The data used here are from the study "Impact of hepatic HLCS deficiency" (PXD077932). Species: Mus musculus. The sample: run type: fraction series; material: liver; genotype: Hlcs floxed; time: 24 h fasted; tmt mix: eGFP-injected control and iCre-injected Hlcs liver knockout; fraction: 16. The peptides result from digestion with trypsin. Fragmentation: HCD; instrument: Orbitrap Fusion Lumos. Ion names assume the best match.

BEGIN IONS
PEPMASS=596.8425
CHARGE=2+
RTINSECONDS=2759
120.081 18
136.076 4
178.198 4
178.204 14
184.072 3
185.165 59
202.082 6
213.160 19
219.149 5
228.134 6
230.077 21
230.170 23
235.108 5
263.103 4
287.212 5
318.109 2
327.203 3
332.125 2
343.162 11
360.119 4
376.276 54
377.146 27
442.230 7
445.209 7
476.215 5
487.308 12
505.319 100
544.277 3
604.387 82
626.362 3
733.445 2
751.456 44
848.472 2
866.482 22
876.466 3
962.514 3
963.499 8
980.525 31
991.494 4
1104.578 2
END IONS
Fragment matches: 376.276 is y1+, 505.319 is y2+, 604.387 is y3+, 751.456 is y4+, 866.482 is y5+, 980.525 is y6+, 213.160 is b2+, 327.203 is b3+, 442.230 is b4+, 487.308 is y2-H2O+, 733.445 is y4-H2O+, 848.472 is y5-H2O+, 962.514 is y6-H2O+, 963.499 is y6-NH3+, 185.165 is a2+, 202.082 is ND-CO internal, 228.134 is IN internal, 230.077 is ND internal, 235.108 is DF-CO internal, 263.103 is DF internal, 343.162 is IND internal, 377.146 is NDF internal, 476.215 is NDFV internal, 120.081 is imm. F, 230.170 is intact tag
Matches:
#1 VINDFVEK[TMT6plex] (0.99)
Formula: C52[13C]4H90N11[15N]O16
Mass error: +0.2 ppm
Cleavages seen: 6 of 7
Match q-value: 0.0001
Measured neutral mass: 1191.670 Da
Residues whose order the peaks leave open: V1-I2